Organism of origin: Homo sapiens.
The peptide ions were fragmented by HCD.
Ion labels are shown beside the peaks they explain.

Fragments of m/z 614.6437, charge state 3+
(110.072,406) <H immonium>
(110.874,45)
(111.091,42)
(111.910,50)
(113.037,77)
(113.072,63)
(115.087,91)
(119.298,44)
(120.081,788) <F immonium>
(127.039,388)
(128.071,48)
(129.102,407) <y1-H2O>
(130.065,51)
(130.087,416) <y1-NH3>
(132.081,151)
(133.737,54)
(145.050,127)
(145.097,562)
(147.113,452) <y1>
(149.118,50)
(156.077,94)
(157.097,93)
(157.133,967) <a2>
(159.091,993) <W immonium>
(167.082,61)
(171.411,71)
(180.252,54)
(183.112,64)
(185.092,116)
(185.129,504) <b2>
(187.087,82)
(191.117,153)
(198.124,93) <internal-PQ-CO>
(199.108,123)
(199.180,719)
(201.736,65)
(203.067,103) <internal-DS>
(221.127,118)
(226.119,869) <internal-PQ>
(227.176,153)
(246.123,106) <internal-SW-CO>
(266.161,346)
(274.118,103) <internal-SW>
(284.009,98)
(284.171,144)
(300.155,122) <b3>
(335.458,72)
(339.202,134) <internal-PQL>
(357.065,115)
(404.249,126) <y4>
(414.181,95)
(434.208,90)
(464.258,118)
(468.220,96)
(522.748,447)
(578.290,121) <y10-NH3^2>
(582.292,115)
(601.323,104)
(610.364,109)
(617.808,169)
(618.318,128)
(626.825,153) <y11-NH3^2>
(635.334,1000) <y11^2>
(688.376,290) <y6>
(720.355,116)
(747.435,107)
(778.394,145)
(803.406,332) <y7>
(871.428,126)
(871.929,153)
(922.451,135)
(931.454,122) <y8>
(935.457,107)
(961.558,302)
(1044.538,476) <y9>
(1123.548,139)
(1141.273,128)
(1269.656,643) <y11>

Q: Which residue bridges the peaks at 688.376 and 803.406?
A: A difference of 115.030 is observed; it matches aspartate (D), residue mass 115.027.

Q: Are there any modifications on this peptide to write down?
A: No, none to report.

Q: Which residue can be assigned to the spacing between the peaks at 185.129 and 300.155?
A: The gap equals 115.026 and corresponds to aspartate (D), which has a residue mass of 115.027.

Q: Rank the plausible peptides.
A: IADSWPQLQDHFSAVK
Match confidence: firm

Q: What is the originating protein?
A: Multifunctional procollagen lysine hydroxylase and glycosyltransferase LH3 (PLOD3, O60568), residues 343 to 358.

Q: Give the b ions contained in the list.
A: b2 and b3.